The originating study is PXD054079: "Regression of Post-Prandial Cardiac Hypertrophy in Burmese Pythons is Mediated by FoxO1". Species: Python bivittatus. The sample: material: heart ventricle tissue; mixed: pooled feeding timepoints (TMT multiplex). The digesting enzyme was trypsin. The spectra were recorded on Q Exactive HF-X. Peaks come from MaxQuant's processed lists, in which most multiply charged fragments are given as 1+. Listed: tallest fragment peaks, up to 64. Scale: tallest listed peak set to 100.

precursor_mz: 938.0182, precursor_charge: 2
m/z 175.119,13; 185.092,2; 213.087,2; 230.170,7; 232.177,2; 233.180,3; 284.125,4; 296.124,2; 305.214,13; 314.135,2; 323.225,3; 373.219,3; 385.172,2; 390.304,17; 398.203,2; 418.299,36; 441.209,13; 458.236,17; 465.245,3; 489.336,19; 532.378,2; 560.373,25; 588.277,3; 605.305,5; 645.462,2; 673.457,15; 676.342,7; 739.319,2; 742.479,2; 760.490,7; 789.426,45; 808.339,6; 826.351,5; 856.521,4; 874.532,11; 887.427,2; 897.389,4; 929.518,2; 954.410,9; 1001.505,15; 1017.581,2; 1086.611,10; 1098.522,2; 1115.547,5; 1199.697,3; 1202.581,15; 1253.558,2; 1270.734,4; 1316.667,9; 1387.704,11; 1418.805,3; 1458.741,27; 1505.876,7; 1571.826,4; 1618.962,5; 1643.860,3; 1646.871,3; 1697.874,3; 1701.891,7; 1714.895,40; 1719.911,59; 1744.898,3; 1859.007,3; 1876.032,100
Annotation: 175.119 (y1) | 458.236 (y4) | 605.305 (y5) | 676.342 (y6) | 789.426 (y7) | 1001.505 (y9) | 1115.547 (y10) | 1202.581 (y11) | 418.299 (b1) | 489.336 (b2) | 560.373 (b3) | 673.457 (b4) | 760.490 (b5) | 874.532 (b6) | 1086.611 (b8) | 1199.697 (b9) | 1270.734 (b10) | 441.209 (y4-NH3) | 588.277 (y5-NH3) | 887.427 (y8-NH3) | 1098.522 (y10-NH3) | 742.479 (b5-H2O) | 856.521 (b6-H2O) | 390.304 (a1) | 532.378 (a3) | 645.462 (a4) | 185.092 (internal PD-CO) | 213.087 (internal PD) | 284.125 (internal PGE) | 305.214 (intact tag)
Sequences that fit:
* [TMTpro]-IAAISNPDIAFPGER (prob. 0.99)
Modified residues: a TMTpro tag on the N-terminus
Calculated monoisotopic mass: 1874.0223 Da
Matched intensity: 48%
Bond coverage: 11 of 14
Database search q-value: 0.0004
Protein: Protein unc-45 homolog B (UNC45B, A0A9F2WF69)
Position in protein: 697-711
Taxon: Python bivittatus
Measured neutral mass: 1874.022 Da
Order not fixed by the main ion series: P7-D8, P12-E14